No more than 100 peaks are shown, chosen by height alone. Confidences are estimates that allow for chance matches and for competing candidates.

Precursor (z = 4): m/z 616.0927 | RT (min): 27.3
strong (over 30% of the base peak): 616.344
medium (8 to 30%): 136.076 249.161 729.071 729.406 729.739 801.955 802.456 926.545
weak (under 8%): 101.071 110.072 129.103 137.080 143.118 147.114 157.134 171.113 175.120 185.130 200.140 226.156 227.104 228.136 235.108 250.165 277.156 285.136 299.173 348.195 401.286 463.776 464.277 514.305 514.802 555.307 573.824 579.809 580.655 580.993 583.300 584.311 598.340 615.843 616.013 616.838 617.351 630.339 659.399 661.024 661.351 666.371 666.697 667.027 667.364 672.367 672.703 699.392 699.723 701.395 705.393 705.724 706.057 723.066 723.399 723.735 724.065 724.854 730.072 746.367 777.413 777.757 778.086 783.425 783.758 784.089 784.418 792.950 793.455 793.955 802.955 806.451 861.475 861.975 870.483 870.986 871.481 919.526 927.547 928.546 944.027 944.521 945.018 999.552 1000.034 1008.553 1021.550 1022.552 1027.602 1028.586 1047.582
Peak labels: 729.406: y19+++ 13C, 136.076: imm Y, 249.161: a2, 801.955: y14++, 729.071: y19+++, 926.545: y8, 802.456: y14++ 13C, 729.739: y19+++ 13C2, 783.758: y20+++ 13C, 110.072: imm H, 927.547: y8 13C, 277.156: b2, 784.089: y20+++ 13C2, 783.425: y20+++, 792.950: y14-H2O++, 802.955: y14++ 13C2, 705.724: y18+++ 13C, 870.483: y15++, 705.393: y18+++, 870.986: y15++ 13C, 793.455: y14-H2O++ 13C, 463.776: y8++, 299.173: internal AVQ, 730.072: y19+++ 13C3, 143.118: internal AV-CO, 706.057: y18+++ 13C2, 944.521: y16++ 13C, 175.120: y1, 200.140: internal VQ-CO, 944.027: y16++, 861.975: y15-NH3++, 235.108: internal YA, 701.395: y6, 250.165: a2 13C, 861.475: y15-H2O++, 672.703: y17+++ 13C, 101.071: imm Q, 464.277: y8++ 13C, 945.018: y16++ 13C2, 401.286: y3, 514.305: y9++, 228.136: internal VQ, 580.993: y15+++ 13C, 1027.602: y9, 784.418: y20+++ 13C3, 171.113: internal AV, 793.955: y14-H2O++ 13C2, 928.546: y8 13C2, 348.195: b3, 514.802: y9++ 13C, 227.104: internal PE, 580.655: y15+++, 285.136: internal FH, 573.824: y10-H2O++, 672.367: y17+++, 226.156: internal PK, 871.481: y15++ 13C2, 137.080: imm Y 13C
Putative IDs: {"LYAVQFHPEVIHTPKGQDILR": "confident"}
PTMs: none
Chemical formula: C114H177N31O30
Theoretical neutral mass: 2460.3278 Da
Bonds covered: 12 of 20
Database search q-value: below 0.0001
Protein: GMP synthase [glutamine-hydrolyzing] (guaA, A0A1M6IVY8)
Position in protein: 167-187
Neutral mass: 2460.342 Da
Stretches of unproven order: P8-H12, P14-K15, G16-D18

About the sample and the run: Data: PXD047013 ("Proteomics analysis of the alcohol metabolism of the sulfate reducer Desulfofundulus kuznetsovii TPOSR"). Sample: Desulfofundulus sp. TPOSR. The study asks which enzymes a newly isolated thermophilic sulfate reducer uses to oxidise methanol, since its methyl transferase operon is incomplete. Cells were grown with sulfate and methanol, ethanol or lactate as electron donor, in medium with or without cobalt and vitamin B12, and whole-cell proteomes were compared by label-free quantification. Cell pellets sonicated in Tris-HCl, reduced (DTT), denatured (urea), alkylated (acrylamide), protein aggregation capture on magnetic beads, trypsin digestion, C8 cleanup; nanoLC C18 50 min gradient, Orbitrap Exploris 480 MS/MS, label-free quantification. Sample details: strain: TPOSR (DSM 110707); genome: GCF_011393055.1; material: cells; treatment: lactate (20 mM) as electron donor; time: mid-exponential phase. Protease: trypsin. MS2 spectra: HCD, acquired on Orbitrap Exploris 480.